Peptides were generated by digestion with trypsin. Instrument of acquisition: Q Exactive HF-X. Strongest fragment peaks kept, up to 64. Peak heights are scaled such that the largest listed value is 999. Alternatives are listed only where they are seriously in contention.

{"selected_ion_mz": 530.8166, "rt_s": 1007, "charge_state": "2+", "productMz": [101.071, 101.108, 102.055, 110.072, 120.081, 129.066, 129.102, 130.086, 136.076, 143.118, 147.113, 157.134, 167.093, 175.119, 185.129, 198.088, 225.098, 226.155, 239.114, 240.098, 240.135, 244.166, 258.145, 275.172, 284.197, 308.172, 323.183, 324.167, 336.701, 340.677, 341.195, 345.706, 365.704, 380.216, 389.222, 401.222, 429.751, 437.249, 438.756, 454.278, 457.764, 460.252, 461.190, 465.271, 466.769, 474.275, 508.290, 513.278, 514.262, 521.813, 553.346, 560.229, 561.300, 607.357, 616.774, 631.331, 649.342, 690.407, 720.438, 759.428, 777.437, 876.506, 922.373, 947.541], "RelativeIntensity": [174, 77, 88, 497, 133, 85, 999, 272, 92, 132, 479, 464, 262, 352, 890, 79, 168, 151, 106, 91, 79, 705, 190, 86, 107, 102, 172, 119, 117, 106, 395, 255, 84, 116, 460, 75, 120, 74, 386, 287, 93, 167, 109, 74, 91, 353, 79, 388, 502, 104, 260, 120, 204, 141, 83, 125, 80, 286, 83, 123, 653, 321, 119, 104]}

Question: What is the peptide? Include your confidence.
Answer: LAVSHVIH[+57.0215]K
Confidence: fairly high

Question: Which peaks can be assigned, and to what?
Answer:
101.108 Imm-K
110.072 Imm-H
129.102 y1-18
130.086 y1-17
147.113 y1
157.134 a2
185.129 b2
225.098 int SH
240.135 int AVS-18
258.145 int AVS
284.197 b3
308.172 int IH[+57.0215]
323.183 y2-18
324.167 y2-17
341.195 y2
345.706 y5^2+
380.216 y6-18^2+
389.222 y6^2+
429.751 y7-18^2+
437.249 y3-17
438.756 y7^2+
454.278 y3
457.764 b8^2+
465.271 y8-18^2+
474.275 y8^2+
508.290 b5
521.813 prec-18^2+
553.346 y4
607.357 b6
690.407 y5
720.438 b7
759.428 y6-18
777.437 y6
876.506 y7
947.541 y8